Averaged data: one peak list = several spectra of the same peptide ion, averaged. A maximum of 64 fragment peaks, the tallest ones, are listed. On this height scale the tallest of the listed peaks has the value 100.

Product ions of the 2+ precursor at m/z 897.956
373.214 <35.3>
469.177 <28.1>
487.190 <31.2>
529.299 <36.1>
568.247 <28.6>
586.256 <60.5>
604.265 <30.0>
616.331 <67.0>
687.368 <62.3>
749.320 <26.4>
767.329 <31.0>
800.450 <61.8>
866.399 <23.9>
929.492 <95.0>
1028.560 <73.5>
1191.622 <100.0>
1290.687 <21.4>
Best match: GMQSTVYVELASGVTPR, confident
Molecular formula: C77H127N21O26S
Theoretical neutral mass: 1793.8982 Da
Fragment matches:
373.214 <35.3> y3
469.177 <28.1> none
487.190 <31.2> b5-H2O
529.299 <36.1> y5
568.247 <28.6> none
586.256 <60.5> b6-H2O
604.265 <30.0> b6
616.331 <67.0> y6
687.368 <62.3> y7
749.320 <26.4> b7-H2O
767.329 <31.0> b7
800.450 <61.8> y8
866.399 <23.9> b8
929.492 <95.0> y9
1028.560 <73.5> y10
1191.622 <100.0> y11
1290.687 <21.4> y12

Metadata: Source organism: Zea mays. Which fragmentation method? CID.